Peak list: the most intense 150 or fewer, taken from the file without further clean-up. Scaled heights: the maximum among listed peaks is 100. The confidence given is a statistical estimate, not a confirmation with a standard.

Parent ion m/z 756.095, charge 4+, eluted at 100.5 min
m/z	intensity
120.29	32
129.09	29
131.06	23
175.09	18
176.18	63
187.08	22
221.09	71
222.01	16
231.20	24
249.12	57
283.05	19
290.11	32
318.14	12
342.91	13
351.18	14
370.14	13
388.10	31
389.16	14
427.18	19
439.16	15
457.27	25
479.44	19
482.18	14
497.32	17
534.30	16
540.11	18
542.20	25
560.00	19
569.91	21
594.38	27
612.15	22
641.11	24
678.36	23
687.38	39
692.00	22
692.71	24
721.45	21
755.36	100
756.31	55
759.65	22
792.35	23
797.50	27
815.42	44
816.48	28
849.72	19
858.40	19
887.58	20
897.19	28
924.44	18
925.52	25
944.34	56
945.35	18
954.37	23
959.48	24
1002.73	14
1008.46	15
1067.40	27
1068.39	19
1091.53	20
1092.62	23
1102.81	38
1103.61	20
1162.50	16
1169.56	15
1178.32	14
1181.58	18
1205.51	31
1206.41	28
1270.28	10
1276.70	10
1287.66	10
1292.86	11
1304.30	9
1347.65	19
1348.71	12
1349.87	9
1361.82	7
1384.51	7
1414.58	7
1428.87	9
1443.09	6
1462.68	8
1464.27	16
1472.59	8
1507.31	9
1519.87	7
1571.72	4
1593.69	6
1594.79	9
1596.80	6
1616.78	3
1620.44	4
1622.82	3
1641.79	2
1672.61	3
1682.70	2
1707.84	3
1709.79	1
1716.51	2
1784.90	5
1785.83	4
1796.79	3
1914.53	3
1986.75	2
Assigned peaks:
- 175.09: y1
- 221.09: a2
- 249.12: b2
- 290.11: y2
- 427.18: y3
- 569.91: y14 3+
- 687.38: y5
- 797.50: y13 2+
- 815.42: y6
- 816.48: y6 isotope
- 887.58: y23 3+
- 944.34: y7
- 945.35: y7 isotope
- 1091.53: y8
- 1102.81: y19 2+
- 1205.51: y9
- 1206.41: y9 isotope
- 1276.70: y10
- 1347.65: y11
- 1348.71: y11 isotope
- 1462.68: y12
- 1593.69: y13
What it could be:
1. FTLDCTHPVEDGIMDAANFEQFLHDR (confidence 99%)
PTMs: none
Chemical formula: C132H193N35O43S2
Theoretical neutral mass: 3020.3433 Da
Matched intensity: 31%
Backbone bonds with an ion: 16 of 25
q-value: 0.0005
Observed mass: 3020.351 Da
Stretches of unproven order: F1-T2, D4-H7, P8-G12, F22-L23

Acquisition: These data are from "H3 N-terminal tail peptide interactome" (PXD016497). Sample source (organism): Xenopus laevis. Experimental condition: material: egg extract; extract: biotinylated H3.3 N-terminal tail peptide pull-down, streptavidin beads. Protein cleavage by trypsin. The mass spectrometer used was Orbitrap Fusion, with HCD as the fragmentation method. Fragment m/z values are accurate only to about 0.5.